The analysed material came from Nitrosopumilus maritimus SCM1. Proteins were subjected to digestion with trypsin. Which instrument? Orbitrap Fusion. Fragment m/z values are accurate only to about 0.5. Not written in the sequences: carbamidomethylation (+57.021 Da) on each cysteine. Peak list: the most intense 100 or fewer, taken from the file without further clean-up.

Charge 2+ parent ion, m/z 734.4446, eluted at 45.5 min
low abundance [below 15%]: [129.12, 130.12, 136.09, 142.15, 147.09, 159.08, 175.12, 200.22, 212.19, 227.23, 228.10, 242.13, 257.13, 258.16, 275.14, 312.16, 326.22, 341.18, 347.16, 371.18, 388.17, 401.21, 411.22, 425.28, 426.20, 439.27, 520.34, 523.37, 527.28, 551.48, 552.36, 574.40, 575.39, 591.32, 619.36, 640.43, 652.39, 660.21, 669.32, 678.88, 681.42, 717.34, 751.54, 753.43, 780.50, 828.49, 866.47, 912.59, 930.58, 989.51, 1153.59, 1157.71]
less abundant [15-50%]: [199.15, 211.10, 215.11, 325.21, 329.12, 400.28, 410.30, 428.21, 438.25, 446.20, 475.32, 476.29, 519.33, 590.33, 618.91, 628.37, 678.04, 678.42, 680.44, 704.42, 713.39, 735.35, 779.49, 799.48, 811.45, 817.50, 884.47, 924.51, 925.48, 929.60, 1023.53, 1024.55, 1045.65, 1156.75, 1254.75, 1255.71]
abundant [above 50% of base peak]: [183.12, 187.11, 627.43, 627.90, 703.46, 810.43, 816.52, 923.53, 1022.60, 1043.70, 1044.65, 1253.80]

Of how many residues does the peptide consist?
Residue count: 13.

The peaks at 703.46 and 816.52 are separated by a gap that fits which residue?
Delta = 113.06; match: leucine or isoleucine (L/I) (residue mass 113.08).

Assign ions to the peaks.
147.09  y1
275.14  y2
388.17  y3
475.32  y4
574.40  y5
703.46  y6
816.52  y7
929.60  y8
1043.70  y9
1156.75  y10
1253.80  y11
627.43  y11^2
678.04  y12^2
215.11  b2
312.16  b3
425.28  b4
652.39  b6
129.12  y1-H2O
799.48  y7-NH3
912.59  y8-NH3
187.11  a2
704.42  y6+i
817.50  y7+i
930.58  y8+i
1044.65  y9+i
1157.71  y10+i
1254.75  y11+i

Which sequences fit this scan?
ITPINLIEVSIQK
Confidence in the match: near certain

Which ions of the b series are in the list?
b2, b3, b4 and b6.

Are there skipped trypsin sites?
Zero missed sites.